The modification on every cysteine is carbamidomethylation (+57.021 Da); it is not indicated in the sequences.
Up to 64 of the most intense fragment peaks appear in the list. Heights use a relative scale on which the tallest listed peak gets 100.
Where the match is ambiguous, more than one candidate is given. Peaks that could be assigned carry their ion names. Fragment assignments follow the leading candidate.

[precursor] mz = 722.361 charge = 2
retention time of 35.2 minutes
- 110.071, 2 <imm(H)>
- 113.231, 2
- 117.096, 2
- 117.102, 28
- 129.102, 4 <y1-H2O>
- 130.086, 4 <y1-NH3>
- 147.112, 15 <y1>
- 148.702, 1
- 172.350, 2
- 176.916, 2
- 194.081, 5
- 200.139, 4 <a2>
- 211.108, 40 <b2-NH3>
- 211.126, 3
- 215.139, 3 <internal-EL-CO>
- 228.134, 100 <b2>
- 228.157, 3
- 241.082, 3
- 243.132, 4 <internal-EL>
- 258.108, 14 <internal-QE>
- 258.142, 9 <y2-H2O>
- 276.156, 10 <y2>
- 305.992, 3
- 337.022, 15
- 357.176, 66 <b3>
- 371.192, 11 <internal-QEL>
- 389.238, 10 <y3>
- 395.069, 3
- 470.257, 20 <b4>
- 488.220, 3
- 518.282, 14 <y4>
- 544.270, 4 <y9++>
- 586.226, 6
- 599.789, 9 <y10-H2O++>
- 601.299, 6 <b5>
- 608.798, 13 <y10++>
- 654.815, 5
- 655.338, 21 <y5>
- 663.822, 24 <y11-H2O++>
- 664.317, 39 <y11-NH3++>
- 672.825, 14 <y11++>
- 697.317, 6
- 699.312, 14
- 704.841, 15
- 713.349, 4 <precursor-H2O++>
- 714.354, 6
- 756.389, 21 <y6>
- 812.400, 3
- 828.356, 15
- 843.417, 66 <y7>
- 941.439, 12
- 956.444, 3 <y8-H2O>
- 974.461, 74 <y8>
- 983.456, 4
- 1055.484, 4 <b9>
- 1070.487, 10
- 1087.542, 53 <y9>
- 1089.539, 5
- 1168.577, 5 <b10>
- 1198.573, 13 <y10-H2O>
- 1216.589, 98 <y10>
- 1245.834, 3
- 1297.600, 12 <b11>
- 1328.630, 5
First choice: VQELMSTHELEK [confident, 99%]
Modified residues: none
Elemental formula: C61H102N16O22S
Explained intensity: 82%
Backbone bonds with an ion: 11 of 11
Protein: Microtubule-associated tumor suppressor candidate 2 (MTUS2, Q5JR59)
Location: 1167-1178
Species: Homo sapiens
Measured neutral mass: 1442.707 Da

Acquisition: Species: Homo sapiens. Enzyme: trypsin. Tandem mass spectra were obtained by HCD.